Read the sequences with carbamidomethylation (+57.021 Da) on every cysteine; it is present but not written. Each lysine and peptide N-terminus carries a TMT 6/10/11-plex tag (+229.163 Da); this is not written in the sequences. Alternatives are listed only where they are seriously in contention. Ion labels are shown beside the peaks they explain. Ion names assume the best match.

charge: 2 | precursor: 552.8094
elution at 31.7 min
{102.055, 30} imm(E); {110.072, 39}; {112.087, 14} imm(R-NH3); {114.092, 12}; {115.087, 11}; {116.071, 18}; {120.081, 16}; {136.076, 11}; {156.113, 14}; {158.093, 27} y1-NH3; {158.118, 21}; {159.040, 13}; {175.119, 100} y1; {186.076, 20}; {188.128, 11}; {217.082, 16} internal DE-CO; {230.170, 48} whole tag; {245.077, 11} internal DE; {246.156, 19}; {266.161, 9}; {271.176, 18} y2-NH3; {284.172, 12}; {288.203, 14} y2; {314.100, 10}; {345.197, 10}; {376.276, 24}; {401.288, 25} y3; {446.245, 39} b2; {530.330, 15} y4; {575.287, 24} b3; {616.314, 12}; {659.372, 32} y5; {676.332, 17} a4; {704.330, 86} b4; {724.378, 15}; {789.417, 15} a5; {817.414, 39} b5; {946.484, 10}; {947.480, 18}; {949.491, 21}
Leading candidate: TDEELLR
P(correct): 0.95
Modifications: only the fixed ones | Theoretical neutral mass: 1103.6025 Da | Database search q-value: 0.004 | Source protein: Pseudouridylate synthase RPUSD2 (Rpusd2, Q149F1) | Residues: 420-426 | Protein's organism: Mus musculus

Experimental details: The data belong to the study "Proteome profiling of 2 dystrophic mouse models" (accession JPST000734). Sampled organism(s): Mus musculus. The sample: strain: C57BL/6 background; material: tibialis anterior muscle; health: mixed: healthy and Duchenne muscular dystrophy models; time: 80 weeks of age; multiplexed genotypes: wild type, mdx, mdx52 (3 mice each); fraction: IEF fraction 20. The proteins were cleaved with trypsin. Run on Q Exactive, fragmented with HCD.